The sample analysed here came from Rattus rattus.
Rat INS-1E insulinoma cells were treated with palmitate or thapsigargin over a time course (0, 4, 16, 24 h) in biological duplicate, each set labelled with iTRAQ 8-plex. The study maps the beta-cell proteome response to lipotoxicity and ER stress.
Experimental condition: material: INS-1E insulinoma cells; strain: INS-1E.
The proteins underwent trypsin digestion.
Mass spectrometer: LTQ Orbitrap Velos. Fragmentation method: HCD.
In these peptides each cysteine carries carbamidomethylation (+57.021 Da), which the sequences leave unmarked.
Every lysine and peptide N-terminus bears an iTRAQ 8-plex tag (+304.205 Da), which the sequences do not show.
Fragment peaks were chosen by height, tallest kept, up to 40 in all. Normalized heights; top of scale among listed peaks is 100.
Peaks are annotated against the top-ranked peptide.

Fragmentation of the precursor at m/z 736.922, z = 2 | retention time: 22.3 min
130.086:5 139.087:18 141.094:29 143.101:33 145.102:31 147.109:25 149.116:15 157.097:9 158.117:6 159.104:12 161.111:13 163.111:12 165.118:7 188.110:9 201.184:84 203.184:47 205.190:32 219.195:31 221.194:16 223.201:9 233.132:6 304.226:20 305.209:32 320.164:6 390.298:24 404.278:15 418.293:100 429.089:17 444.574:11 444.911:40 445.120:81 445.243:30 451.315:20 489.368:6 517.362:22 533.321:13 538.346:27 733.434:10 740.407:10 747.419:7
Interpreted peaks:
- 451.32: y1
- 538.35: y2
- 740.41: y4
- 418.29: b1
- 517.36: b2
- 733.43: b4
- 390.30: a1
- 489.37: a2
- 305.21: cleaved tag
Peptide call: IVTDSDSK
Probability correct: 95%
Mods: only the fixed ones
Chemical formula: C49[13C]14H109N15[15N]2O22
Monoisotopic mass: 1471.8343 Da
Share of listed intensity explained: 27%
Backbone bonds with an ion: 5 of 7
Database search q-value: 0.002
From protein: STE20-like serine/threonine-protein kinase (Slk, O08815)
Measured neutral mass: 1471.829 Da
Stretches of unproven order: T3-D4, S5-D6